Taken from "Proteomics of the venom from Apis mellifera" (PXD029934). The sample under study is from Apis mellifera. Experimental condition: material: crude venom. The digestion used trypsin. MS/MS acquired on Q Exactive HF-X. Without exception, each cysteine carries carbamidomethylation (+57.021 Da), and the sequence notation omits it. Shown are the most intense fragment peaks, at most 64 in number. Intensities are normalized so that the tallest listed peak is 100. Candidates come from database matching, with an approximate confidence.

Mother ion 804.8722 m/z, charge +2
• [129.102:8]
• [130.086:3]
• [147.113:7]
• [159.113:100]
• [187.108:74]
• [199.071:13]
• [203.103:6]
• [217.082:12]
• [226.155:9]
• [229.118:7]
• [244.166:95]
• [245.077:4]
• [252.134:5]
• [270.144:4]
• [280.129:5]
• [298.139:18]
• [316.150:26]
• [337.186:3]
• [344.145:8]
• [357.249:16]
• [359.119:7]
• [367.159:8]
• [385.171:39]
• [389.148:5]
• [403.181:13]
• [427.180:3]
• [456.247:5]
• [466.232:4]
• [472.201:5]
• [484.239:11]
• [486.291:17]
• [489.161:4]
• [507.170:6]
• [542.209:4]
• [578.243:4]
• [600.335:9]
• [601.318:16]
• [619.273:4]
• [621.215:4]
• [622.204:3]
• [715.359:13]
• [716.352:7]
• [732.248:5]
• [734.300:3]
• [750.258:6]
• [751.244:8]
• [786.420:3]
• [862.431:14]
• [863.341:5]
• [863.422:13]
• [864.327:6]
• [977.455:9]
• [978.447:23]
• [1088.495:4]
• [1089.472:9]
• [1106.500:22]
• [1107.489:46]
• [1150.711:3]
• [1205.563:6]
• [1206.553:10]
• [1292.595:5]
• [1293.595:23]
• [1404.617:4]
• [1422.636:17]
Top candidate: SVESVEDFDN(+0.98)EIPK
ID confidence: strong
Formula: C69H105N15O29 | Precursor error: +6.0 ppm | Matched intensity: 76% | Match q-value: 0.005
Annotation: 129.10: y1-H2O, 130.09: y1-NH3, 147.11: y1, 159.11: a2, 187.11: b2, 199.07: internal ES-H2O, 217.08: internal ES, 226.16: y2-H2O, 229.12: internal VE, 244.17: y2, 245.08: internal ED, 298.14: b3-H2O, 316.15: b3, 344.15: internal VED, 357.25: y3, 385.17: b4-H2O, 403.18: b4, 484.24: b5-H2O, 486.29: y4, 507.17: internal EDFD, 601.32: y5, 716.35: y6, 863.42: y7, 978.45: y8, 1089.47: y9-H2O, 1107.49: y9, 1206.55: y10, 1293.60: y11, 1404.62: y12-H2O, 1422.64: y12